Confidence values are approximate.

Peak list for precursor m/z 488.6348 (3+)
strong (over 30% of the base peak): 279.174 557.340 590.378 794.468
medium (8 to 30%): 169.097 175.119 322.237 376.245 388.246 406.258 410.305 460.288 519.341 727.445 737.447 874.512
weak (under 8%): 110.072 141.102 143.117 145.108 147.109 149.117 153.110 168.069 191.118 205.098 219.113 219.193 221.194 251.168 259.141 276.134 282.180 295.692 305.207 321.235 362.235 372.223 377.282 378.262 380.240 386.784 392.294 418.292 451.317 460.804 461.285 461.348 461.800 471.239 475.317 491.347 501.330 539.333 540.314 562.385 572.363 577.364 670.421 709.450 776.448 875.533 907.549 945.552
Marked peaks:
  175.119 y1
  460.288 y4
  557.340 y5
  279.174 y5 2+
  670.421 y6
  727.445 y7
  874.512 y8
  945.552 y9
  406.258 b1
  519.341 b2
  590.378 b3
  737.447 b4
  794.468 b5
  907.549 b6
  259.141 y2-NH3
  372.223 y3-NH3
  539.333 y5-H2O
  540.314 y5-NH3
  501.330 b2-H2O
  572.363 b3-H2O
  776.448 b5-H2O
  378.262 a1
  491.347 a2
  562.385 a3
  709.450 a4
  141.102 int. PA-CO
  169.097 int. PA
  191.118 int. AF-CO
  205.098 int. FG
  219.113 int. AF
  276.134 int. AFG
  282.180 int. LPA
ID: (itraq8)-TLAFGLPALTR
Certainty: 99%
Formula: C61[13C]7H114N17[15N]O17
Mass error: +0.8 ppm
Backbone bonds with an ion: 8 of 10
Measured neutral mass: 1462.883 Da

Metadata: organism=Phaeodactylum tricornutum. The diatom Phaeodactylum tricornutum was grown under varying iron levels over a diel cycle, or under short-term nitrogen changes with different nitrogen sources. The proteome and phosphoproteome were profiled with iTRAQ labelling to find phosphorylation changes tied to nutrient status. Conditions of this sample: material: cells. Proteins were subjected to digestion with trypsin. Acquired on LTQ Orbitrap Velos.